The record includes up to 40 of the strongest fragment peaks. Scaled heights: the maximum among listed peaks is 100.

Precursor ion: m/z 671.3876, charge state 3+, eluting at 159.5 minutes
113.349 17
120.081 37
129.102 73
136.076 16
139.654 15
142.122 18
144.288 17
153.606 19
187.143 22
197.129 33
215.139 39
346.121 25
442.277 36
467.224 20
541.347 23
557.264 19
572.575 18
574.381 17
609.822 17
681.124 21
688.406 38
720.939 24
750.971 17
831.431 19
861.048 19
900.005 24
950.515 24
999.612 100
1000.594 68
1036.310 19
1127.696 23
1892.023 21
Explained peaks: {"442.277": "y4", "541.347": "y5", "688.406": "y6", "999.612": "y9", "1127.696": "y10", "720.939": "y13^2", "215.139": "b2", "197.129": "b2-H2O", "187.143": "a2", "120.081": "imm(F)"}
Rank 1: ITEDLAELKPTIFVAVPR (probable)
Elemental formula: C93H154N22O27
Calculated mass: 2011.1354 Da
Precursor mass error: +2.8 ppm
Share of listed intensity explained: 42%
From protein: Long-chain-fatty-acid--CoA ligase (LOC112282871, A9TF59)
Position in protein: 310-327
Species: Physcomitrium patens

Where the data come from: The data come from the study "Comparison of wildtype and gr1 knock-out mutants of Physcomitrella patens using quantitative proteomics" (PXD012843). In terms of species, the sample is from Physcomitrium patens. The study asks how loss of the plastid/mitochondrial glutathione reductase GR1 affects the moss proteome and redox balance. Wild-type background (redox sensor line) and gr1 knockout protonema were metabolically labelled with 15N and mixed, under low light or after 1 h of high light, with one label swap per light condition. Recorded for this sample: material: protonema; treatment: high light; time: 1 h; mixed genotypes: wild type background (plastid roGFP2 sensor line) and gr1 knockout. Enzyme used for proteolysis: trypsin. The measurements used Q Exactive as the mass spectrometer and HCD for fragmentation.